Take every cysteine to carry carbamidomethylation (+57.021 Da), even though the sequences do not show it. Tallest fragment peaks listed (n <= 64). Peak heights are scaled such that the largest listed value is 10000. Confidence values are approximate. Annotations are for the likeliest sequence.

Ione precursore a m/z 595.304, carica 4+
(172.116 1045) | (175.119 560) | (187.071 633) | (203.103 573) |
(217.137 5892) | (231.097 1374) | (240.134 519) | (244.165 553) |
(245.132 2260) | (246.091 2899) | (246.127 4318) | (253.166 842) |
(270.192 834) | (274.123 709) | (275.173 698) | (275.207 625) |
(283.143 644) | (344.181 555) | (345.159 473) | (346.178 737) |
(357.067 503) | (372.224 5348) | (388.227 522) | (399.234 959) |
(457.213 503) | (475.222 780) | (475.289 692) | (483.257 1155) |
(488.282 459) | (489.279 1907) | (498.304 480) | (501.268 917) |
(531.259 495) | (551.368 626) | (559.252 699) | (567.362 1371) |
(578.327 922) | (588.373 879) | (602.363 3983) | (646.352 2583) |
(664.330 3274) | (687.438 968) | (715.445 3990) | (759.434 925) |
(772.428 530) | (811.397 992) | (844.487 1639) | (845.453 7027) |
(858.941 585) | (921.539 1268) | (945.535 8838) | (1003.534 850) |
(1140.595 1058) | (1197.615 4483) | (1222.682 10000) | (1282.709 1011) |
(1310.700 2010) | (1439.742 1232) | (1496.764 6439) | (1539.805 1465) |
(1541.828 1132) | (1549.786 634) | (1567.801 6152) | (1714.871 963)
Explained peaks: 275.173 -> y(3), 372.224 -> y(4), 501.268 -> y(5), 664.330 -> y(6), 811.397 -> y(7), 1003.534 -> b(8), 1140.595 -> b(9), 1197.615 -> b(10), 1310.700 -> b(11), 1439.742 -> b(12), 1496.764 -> b(13), 1567.801 -> b(14), 1714.871 -> b(15), 483.257 -> y(5)-H2O, 1549.786 -> b(14)-H2O, 1282.709 -> a(11), 1539.805 -> a(14)
Proposed peptide: WRYPSLSIHGIEGAFYEPGAK
Match confidence: very high
Modifications: none
Calculated mass: 2377.1855 Da
Share of listed intensity explained: 32%
Cleavages seen: 11 of 20
Stretches of unproven order: W1-I8, G19-K21

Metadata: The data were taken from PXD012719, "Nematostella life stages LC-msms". In terms of species, the sample is from Nematostella vectensis. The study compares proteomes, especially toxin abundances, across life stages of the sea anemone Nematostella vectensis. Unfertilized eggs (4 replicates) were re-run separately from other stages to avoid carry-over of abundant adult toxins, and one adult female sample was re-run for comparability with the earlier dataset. Enzyme: trypsin. MS used: Q Exactive. Multiply charged fragments may be listed at their singly charged m/z, since the data were charge-deconvoluted.